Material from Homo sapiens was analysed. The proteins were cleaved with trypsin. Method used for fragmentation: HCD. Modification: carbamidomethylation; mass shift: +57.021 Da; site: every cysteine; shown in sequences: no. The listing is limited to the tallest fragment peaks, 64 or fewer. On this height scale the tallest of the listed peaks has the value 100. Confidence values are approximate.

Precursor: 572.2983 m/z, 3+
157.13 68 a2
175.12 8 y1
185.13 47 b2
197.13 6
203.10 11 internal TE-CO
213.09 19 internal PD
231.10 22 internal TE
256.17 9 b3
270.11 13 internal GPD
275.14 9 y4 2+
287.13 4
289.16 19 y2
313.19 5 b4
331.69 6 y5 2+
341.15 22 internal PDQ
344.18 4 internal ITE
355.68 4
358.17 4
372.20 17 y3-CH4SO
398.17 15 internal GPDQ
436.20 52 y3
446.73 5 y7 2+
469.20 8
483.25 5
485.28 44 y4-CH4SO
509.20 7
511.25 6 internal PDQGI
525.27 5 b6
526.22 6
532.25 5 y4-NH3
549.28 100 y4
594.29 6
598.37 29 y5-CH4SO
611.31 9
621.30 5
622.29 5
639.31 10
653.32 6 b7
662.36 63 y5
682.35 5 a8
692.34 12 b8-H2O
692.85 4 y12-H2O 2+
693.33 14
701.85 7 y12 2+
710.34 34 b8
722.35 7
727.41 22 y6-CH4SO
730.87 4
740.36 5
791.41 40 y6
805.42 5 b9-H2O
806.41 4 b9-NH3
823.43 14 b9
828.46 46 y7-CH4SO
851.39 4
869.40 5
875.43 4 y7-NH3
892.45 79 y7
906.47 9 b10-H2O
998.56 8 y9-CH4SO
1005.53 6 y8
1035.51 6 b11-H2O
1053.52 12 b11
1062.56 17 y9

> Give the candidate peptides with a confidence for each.
ALAGPDQGITEILM(ox)NR
Posterior probability: 99%
Alternatives: none

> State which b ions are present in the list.
b2, b3, b4, b6, b7, b8, b9 and b11.

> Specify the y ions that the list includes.
y1, y2, y3, y4, y5, y6, y7, y8, y9 and y12.

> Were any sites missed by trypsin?
None present.

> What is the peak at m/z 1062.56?
m/z 1062.56 represents y9, namely the last 9 residues (GITEILMNR), charge 1+.